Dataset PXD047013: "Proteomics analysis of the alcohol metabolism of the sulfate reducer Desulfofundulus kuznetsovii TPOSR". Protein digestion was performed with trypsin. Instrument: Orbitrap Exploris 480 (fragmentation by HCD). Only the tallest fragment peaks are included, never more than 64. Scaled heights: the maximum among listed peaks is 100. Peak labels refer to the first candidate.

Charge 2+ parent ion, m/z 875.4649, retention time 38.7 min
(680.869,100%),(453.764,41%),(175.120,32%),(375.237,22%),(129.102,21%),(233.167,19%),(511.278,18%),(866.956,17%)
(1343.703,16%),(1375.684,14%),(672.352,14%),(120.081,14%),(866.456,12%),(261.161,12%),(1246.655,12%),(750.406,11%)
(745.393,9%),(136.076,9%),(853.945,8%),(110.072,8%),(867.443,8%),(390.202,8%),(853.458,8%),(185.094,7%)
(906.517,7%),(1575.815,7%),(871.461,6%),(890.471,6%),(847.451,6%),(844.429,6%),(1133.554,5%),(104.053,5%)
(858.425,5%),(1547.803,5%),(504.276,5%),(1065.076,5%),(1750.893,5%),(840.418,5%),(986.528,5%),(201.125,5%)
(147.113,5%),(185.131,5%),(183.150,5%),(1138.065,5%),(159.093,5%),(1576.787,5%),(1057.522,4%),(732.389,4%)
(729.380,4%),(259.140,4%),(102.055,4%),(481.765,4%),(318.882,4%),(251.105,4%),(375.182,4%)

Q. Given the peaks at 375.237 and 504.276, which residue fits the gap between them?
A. Peak-to-peak difference 129.039; matches glutamate (E), residue mass 129.043.

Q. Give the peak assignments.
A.
mz,ion
102.055,Imm-E
120.081,Imm-F
175.120,y1
201.125,int(VT)
233.167,a2
259.140,y2-NH3
261.161,b2
375.237,y3
390.202,b3
453.764,y7++
504.276,y4
511.278,y8++
672.352,y11-NH3++
680.869,y11++
729.380,b6
745.393,y12++
866.456,p-H2O++
866.956,p-NH3++
906.517,y7
1246.655,b10
1343.703,y11-NH3
1375.684,b11
1575.815,b13

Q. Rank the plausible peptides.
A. FLEPLEDRFVEVTR
Conf.: 99%

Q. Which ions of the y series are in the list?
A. y1, y3, y4, y7, y8, y11 and y12.

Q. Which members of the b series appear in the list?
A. b2, b3, b6, b10, b11 and b13.

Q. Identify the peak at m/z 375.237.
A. The ion at m/z 375.237 is y3, corresponding to the last 3 residues (VTR), charge 1+.